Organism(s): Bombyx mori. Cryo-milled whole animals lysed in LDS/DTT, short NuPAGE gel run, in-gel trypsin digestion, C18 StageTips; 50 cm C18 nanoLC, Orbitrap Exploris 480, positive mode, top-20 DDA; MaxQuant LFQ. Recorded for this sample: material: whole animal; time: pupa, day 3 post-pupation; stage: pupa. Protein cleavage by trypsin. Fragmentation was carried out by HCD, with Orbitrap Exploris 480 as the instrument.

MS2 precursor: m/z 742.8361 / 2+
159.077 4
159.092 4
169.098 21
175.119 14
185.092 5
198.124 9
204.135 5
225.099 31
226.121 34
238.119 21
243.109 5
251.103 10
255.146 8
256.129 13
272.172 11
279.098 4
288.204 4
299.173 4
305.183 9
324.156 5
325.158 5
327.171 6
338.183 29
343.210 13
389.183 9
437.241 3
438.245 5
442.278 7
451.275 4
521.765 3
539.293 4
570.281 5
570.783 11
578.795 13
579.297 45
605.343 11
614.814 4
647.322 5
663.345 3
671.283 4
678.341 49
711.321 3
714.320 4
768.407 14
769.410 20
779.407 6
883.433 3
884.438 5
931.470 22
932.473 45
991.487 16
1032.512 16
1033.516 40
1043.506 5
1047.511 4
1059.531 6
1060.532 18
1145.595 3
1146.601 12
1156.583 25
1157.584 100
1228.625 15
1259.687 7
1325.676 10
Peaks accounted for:
y_1 +R: 175.119
y_7: 779.407
y_9 +PD: 991.487
b_2 +DY: 279.098
a_2: 251.103
Putative peptide: DYTNPDGTAVEFR
Probability correct: 90%
Chemical formula: C64H93N17O24; Calculated mass: 1483.6579 Da; Error: -0.2 ppm; Neutral mass: 1483.658 Da; Stretches of unproven order: D1-Y2, T3-N4, P5-D6, G7-F12
Further peaks fit a co-eluting peptide: ASPAPQYYYVAPR/2 at m/z 741.87, with b_2 159.077, b_3 256.129, y_2 272.172, y_3 343.210, y_4 442.278, y_5 605.343, y_6 768.407, y_7 931.470, y_8 1059.531, y_9 1156.583